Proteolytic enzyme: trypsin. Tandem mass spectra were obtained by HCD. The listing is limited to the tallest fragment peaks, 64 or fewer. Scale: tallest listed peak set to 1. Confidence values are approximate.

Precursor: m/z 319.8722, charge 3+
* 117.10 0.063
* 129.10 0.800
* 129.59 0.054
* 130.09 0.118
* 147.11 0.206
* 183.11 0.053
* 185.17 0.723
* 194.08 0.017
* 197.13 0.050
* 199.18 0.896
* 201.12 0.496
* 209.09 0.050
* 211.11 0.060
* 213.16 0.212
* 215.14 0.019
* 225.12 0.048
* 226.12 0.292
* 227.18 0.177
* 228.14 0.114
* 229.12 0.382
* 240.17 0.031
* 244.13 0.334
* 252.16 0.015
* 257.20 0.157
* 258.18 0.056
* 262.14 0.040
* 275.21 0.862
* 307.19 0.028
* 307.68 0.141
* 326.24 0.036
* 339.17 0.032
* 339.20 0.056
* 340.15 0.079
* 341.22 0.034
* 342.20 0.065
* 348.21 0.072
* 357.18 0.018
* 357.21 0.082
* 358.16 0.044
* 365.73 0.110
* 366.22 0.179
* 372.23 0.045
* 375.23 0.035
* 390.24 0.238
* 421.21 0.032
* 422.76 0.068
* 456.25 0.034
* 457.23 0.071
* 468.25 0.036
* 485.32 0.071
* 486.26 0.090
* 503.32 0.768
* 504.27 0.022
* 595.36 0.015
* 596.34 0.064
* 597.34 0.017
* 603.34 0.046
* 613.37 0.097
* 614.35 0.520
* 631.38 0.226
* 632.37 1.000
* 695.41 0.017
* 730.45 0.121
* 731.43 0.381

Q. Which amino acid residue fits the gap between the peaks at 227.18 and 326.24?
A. For a gap of 99.06, the match is valine (V), with residue mass 99.07.

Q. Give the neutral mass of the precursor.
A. Applying (m/z − 1.00728) × 3 yields 956.595 Da.

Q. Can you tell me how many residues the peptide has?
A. It contains 8 residues.

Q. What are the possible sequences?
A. LIVQ(+0.98)LDKK
Estimated probability: 0.99

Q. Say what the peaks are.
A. {"y1-18": 129.10, "y2-17^2+": 129.59, "y1-17": 130.09, "y1": 147.11, "int(IV-28)": 185.17, "a2": 199.18, "int(VQ(+0.98)-28)": 201.12, "int(IV)": 213.16, "b2": 227.18, "int(VQ(+0.98))": 229.12, "int(DK)": 244.13, "y4^2+": 252.16, "y2-18": 257.20, "y2-17": 258.18, "y2": 275.21, "y5-18^2+": 307.68, "b3": 326.24, "int(IVQ(+0.98))": 342.20, "y6-18^2+": 357.21, "int(Q(+0.98)LD)": 358.16, "y6^2+": 366.22, "y3-18": 372.23, "y3": 390.24, "y7^2+": 422.76, "int(VQ(+0.98)LD)": 457.23, "int(Q(+0.98)LDK)": 486.26, "y4": 503.32, "y5-18": 614.35, "y5": 632.37, "y6": 731.43}

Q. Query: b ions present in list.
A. b2 and b3.

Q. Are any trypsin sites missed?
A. Cleavage was missed after K7, for a total of 1.

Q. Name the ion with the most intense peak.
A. The peak at m/z 632.37 is assigned to y5, which represents the last 5 residues (QLDKK), charge 1+.

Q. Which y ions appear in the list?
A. y1, y2, y3, y4, y5, y6 and y7.